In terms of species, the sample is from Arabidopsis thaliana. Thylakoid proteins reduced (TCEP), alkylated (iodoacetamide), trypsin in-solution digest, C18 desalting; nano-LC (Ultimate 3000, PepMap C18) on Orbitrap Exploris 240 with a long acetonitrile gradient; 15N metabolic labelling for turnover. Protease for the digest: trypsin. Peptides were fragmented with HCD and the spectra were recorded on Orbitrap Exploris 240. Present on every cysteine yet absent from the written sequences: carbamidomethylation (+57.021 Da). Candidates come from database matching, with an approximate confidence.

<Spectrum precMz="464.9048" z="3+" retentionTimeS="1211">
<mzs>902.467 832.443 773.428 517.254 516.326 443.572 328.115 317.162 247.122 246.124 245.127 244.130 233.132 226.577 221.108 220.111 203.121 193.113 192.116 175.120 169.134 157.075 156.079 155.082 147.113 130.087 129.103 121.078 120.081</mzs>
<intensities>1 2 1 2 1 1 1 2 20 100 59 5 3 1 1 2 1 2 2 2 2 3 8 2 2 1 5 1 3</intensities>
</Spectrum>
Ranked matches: {"MLVM[Oxidation]EQENVKR": 0.60, "M[Oxidation]LVMEQENVKR": 0.30}
The doubt is over which residue is modified.
Precursor neutral mass: 1391.693 Da
What each peak is, assuming the first: 175.120: y1, 443.572: p-64^3, 516.326: y4, 773.428: y6, 902.467: y7